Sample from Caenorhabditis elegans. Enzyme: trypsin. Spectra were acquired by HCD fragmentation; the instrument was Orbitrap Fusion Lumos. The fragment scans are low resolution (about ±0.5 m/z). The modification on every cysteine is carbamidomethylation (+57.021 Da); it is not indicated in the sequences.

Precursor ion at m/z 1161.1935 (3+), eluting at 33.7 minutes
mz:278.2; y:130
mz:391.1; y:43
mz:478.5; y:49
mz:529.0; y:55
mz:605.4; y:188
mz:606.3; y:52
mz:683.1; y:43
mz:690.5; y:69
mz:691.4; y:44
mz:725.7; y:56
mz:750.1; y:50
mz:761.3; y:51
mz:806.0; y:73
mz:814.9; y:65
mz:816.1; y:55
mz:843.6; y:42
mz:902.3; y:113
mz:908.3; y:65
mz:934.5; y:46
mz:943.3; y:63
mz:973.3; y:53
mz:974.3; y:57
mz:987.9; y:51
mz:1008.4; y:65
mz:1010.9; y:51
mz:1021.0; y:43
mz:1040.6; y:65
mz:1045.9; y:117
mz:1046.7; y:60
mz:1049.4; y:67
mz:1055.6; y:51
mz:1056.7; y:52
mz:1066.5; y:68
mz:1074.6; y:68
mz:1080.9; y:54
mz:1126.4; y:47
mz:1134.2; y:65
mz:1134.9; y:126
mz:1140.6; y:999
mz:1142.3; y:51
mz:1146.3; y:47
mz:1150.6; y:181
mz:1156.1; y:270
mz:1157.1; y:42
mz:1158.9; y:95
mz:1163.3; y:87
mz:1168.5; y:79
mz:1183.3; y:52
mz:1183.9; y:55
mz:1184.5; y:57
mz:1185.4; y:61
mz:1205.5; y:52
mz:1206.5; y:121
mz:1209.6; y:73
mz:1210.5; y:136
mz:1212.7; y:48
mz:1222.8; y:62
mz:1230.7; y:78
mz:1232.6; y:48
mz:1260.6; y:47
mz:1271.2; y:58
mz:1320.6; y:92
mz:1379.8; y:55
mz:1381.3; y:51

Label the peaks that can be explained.
y2	278.2
y3	391.1
y10 2+	605.4
b6	761.3
y10	1209.6
b23 2+	1320.6
y12	1379.8

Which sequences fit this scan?
- FRCPEAM[Oxidation]FQPSFLGMESAGIHETSYNSIMK, 0.85
- FRCPEAMFQPSFLGM[Oxidation]ESAGIHETSYNSIMK, 0.15

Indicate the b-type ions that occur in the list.
b6 and b23.